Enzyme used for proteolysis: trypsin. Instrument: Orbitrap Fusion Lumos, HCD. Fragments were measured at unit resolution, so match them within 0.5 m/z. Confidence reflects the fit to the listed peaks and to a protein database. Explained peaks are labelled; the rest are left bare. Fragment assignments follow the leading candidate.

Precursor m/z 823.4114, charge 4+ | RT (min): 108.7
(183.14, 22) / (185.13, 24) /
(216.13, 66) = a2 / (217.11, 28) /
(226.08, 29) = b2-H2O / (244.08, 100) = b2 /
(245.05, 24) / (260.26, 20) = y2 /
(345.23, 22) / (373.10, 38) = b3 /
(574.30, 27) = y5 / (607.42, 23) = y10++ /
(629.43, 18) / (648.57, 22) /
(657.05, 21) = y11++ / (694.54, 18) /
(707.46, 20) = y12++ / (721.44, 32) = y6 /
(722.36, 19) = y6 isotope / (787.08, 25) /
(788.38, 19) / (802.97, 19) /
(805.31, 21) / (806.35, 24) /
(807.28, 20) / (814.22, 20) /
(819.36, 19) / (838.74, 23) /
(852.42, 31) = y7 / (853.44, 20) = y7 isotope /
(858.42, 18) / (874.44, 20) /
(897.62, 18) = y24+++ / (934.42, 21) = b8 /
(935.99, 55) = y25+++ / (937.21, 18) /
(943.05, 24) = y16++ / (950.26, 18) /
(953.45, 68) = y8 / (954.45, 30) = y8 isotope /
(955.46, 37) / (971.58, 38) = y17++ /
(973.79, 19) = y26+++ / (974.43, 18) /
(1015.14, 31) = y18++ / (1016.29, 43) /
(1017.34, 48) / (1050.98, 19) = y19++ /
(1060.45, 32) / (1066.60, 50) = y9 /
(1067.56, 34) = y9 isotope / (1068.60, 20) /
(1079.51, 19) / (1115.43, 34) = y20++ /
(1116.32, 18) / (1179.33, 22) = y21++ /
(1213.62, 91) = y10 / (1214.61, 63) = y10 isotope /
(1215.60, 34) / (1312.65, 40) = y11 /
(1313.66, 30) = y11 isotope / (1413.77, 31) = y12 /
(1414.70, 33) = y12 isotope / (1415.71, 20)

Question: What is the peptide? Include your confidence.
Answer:
  NEELDAMMKEASGPINFTVFLTMFGEKLK (0.99)